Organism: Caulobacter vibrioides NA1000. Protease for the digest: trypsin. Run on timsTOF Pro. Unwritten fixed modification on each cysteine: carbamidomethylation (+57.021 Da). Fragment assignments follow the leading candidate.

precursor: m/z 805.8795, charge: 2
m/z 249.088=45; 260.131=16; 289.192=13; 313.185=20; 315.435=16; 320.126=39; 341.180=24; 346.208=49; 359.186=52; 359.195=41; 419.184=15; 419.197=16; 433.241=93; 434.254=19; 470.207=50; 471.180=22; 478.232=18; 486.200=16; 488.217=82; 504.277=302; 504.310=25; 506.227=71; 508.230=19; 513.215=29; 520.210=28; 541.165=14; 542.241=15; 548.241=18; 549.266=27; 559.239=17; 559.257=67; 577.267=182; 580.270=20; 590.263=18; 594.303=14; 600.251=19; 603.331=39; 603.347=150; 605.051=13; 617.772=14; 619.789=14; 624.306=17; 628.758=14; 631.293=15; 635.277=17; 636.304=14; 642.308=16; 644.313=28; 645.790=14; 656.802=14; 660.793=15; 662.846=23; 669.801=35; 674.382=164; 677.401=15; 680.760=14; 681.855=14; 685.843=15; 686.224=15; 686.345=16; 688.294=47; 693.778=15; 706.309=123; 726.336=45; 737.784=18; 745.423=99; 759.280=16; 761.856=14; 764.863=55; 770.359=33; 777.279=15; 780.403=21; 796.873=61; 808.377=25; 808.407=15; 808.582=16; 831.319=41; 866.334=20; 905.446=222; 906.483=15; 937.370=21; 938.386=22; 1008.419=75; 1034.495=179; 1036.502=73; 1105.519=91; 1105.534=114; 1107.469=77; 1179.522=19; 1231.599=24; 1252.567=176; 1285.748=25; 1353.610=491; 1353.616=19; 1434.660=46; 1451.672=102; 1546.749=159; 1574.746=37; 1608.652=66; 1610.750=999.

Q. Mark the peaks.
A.
mz,ion
289.192,y3
346.208,y4
433.241,y5
504.277,y6
603.347,y7
674.382,y8
745.423,y9
905.446,y10
1034.495,y11
1105.534,y12
1252.567,y13
1353.616,y14
770.359,y16++
359.195,b4
506.227,b5
577.267,b6
706.309,b7
866.334,b8
937.370,b9
1008.419,b10
1107.469,b11
617.772,y13-H2O++
1434.660,y15-H2O
761.856,y16-NH3++
341.180,b4-H2O
488.217,b5-H2O
559.257,b6-H2O
642.308,b7-CH4SO
688.294,b7-H2O
478.232,a5
796.873,prec-H2O++
1610.750,prec
313.185,AAVA internal
320.126,TM[Oxidation]A internal
419.197,VTM[Oxidation]A internal

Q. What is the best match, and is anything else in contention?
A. ASVTM[Oxidation]AECAAVASGAAK (very high, 99%)

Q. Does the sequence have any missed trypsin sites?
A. None were missed.